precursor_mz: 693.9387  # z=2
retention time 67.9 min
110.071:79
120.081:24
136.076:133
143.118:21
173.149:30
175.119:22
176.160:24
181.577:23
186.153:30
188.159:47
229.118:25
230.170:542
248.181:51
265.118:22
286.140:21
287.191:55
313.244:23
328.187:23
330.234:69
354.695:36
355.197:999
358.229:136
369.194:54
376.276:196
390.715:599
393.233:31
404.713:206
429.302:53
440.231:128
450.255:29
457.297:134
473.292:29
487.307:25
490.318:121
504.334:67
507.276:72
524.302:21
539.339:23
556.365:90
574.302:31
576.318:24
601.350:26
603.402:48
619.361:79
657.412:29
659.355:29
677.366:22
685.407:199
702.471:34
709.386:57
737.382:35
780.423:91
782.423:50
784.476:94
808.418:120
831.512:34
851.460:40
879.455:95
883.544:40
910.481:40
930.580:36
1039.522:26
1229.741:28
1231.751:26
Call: (+229.16)-GAVVEVVQK(+229.16), high, 99%
PTMs: a TMT 6/10/11-plex tag on the N-terminus and a TMT 6/10/11-plex tag on K9
Chemical formula: C57[13C]8H113N13[15N]2O17
Theoretical neutral mass: 1385.8648 Da
Mass error: -1.4 ppm
Bonds covered: 8 of 8
Source protein: SH3 and PX domain-containing protein 2B (Sh3pxd2b, A2AAY5)
Fragment matches:
whole tag 230.170
b1 287.191
int VVE 328.187
a2 330.234
b2 358.229
y1 376.276
a3 429.302
b3 457.297
y2-NH3 487.307
y2 504.334
b4 556.365
y3 603.402
a5 657.412
b5 685.407
y4 702.471
b6 784.476
y5 831.512
b7 883.544
y6 930.580

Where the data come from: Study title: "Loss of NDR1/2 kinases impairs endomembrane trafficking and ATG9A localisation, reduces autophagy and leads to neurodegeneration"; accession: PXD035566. Sample: Mus musculus. Conditions of this sample: strain: C57BL/6J background; material: hippocampus; time: postnatal day 20; extract: total proteome (phospho-enrichment flow-through), high-pH reversed-phase fraction; tmt mix: 5 control and 5 Ndr1/2 double knockout hippocampi; fraction: high-pH fraction 4. Peptides were produced with trypsin as the protease. Tandem mass spectra were obtained on Orbitrap Eclipse by means of HCD fragmentation.